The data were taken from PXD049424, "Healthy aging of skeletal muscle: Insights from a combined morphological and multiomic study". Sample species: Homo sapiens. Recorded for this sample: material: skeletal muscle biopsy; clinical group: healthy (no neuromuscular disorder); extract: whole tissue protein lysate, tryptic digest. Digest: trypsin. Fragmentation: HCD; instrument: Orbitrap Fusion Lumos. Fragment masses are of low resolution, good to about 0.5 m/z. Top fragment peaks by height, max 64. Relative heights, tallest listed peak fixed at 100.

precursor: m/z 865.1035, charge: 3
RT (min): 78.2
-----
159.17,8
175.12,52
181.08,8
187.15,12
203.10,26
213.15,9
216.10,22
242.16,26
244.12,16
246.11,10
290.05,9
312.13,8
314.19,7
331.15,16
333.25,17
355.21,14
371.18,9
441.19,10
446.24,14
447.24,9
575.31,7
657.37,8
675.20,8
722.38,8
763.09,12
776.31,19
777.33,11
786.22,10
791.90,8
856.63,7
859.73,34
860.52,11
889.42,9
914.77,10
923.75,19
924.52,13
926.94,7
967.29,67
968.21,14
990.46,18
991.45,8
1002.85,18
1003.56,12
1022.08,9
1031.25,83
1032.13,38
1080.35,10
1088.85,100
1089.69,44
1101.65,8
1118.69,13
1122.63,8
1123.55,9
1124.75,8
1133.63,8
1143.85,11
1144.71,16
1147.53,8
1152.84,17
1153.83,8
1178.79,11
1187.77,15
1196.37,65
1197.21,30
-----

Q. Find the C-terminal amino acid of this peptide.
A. Lysine, i.e. K.

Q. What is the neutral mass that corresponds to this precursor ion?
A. Multiplying (m/z − 1.00728) by 3 gives a neutral mass of 2592.289 Da.

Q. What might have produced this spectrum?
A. AMSQDGASQFQEVIRQELELSVK
Probability: 0.99

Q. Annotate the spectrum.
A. 1088.85 [y19^2] | 1031.25 [y18^2] | 967.29 [y16^2] | 1196.37 [y21^2] | 175.12 [a2] | 859.73 [y14^2] | 203.10 [b2] | 923.75 [y15^2] | 1002.85 [y17^2] | 333.25 [y3] | 1152.84 [y20^2] | 446.24 [y4] | 246.11 [y2] | 786.22 [y13^2] | 290.05 [b3] | 722.38 [y12^2] | 657.37 [y11^2] | 1101.65 [y9] | 791.90 [y21-H2O^3] | 575.31 [y5]

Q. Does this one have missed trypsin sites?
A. The number of missed sites is 1: after R15.